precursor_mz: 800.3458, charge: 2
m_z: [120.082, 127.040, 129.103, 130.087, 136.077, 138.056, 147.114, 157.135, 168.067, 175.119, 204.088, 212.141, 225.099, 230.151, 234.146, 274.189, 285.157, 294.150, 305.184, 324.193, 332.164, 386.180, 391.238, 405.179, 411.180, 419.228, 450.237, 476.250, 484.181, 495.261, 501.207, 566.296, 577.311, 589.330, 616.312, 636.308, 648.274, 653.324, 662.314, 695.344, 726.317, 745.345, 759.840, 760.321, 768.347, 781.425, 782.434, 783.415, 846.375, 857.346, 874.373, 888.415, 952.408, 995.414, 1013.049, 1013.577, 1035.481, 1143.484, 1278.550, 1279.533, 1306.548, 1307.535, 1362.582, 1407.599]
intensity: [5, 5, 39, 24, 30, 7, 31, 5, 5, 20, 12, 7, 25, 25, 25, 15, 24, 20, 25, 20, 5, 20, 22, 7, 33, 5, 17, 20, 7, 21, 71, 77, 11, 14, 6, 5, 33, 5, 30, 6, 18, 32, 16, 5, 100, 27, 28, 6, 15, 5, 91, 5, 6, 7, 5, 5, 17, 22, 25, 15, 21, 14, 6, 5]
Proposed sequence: RNDDFPEPS(fo)GYM(ox)K [probable]
Mods: formylation on S9 and oxidation on M12
Molecular formula: C68H98N18O25S
Calculated mass: 1598.6671 Da
Bonds covered: 7 of 12
Neutral mass: 1598.677 Da
Stretches of unproven order: R1-D3, P6-E7, P8-G10
Assigned peaks:
120.082: immonium F
129.103: y1-H2O
130.087: y1-NH3
136.077: immonium Y
147.114: y1
230.151: y2-CH4SO
294.150: y2
386.180: b3
450.237: y4-CH4SO
484.181: b4-NH3
501.207: b4
648.274: b5
662.314: y6-CH4SO
726.317: y6
768.347: prec-CH4SO^2+
846.375: a7
857.346: b7-NH3
874.373: b7
888.415: y8-CH4SO
952.408: y8
1035.481: y9-CH4SO
1143.484: b10
1278.550: a11
1306.548: b11

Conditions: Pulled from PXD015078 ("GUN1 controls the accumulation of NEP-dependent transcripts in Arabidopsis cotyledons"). Sample: Arabidopsis thaliana. The sample: strain: Col-0; genotype: wild type; material: seedlings (cotyledons); treatment: lincomycin; time: 6 days after sowing; extract: soluble protein fraction. Cleaved with trypsin. Instrument for these spectra: Q Exactive.